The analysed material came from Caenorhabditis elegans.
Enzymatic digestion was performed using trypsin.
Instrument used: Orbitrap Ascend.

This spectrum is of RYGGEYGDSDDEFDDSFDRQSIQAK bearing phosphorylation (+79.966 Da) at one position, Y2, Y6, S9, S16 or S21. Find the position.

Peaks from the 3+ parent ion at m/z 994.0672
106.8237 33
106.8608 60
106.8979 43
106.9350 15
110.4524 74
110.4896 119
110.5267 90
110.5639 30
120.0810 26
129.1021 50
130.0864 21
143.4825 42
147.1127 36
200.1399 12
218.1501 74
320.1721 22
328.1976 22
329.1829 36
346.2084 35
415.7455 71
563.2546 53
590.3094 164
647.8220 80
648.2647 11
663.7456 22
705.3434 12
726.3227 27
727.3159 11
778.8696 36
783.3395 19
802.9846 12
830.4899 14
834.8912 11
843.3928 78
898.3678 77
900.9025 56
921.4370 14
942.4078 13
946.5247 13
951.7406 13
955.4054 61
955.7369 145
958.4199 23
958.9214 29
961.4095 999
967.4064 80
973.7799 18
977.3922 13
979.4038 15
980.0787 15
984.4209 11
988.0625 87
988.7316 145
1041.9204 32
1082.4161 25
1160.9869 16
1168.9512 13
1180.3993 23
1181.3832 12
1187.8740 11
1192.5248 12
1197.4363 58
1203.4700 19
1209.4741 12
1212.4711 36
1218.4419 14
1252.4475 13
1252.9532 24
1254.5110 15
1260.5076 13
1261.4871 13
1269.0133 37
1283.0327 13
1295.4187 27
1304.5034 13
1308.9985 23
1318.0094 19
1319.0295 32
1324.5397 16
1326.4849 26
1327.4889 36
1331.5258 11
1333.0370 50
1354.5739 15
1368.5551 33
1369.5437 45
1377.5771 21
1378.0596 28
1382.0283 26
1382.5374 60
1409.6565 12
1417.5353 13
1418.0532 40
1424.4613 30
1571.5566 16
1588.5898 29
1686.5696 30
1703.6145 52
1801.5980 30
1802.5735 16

S9 bears the modification, and the peptide is RYGGEYGDS(ph)DDEFDDSFDRQSIQAK. Take b6 at 726.3227, b8 at 898.3678 and y17^2+ at 1041.9204: this evidence fits S9 and not Y6. On the basis of b5 at 563.2546, b8 at 898.3678 and y17^2+ at 1041.9204, the site that fits is S9, not Y2. Fits S9, not S16: y10^2+ at 590.3094, y11^2+ at 647.8220 and y14^2+ at 843.3928.

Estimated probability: 99%
Interpreted peaks: 147.1127 = y1; 218.1501 = y2; 346.2084 = y3; 830.4899 = y7; 415.7455 = y7^2+; 590.3094 = y10^2+; 647.8220 = y11^2+; 1409.6565 = y12; 705.3434 = y12^2+; 778.8696 = y13^2+; 843.3928 = y14^2+; 900.9025 = y15^2+; 958.4199 = y16^2+; 1041.9204 = y17^2+; 1209.4741 = y20^2+; 320.1721 = b2; 563.2546 = b5; 726.3227 = b6; 783.3395 = b7; 898.3678 = b8; 1180.3993 = b10; 1295.4187 = b11; 1424.4613 = b12; 1686.5696 = b14; 1801.5980 = b15; 1318.0094 = b22^2+; 1382.0283 = b23^2+; 1417.5353 = b24^2+; 129.1021 = y1-18; 130.0864 = y1-17; 200.1399 = y2-18; 328.1976 = y3-18; 329.1829 = y3-17; 1082.4161 = b10-98; 1197.4363 = b11-98; 1326.4849 = b12-98; 663.7456 = b12-98^2+; 1588.5898 = b14-98; 1703.6145 = b15-98; 1168.9512 = b20-98^2+; 1212.4711 = b21-98^2+; 1252.4475 = b21-18^2+; 1252.9532 = b21-17^2+; 1269.0133 = b22-98^2+; 1308.9985 = b22-18^2+; 1333.0370 = b23-98^2+; 1368.5551 = b24-98^2+; 961.4095 = prec-98^3+; 988.0625 = prec-18^3+; 120.0810 = Imm-F; 958.9214 = y16^2+ isotope; 1327.4889 = b12-98 isotope; 1382.5374 = b23^2+ isotope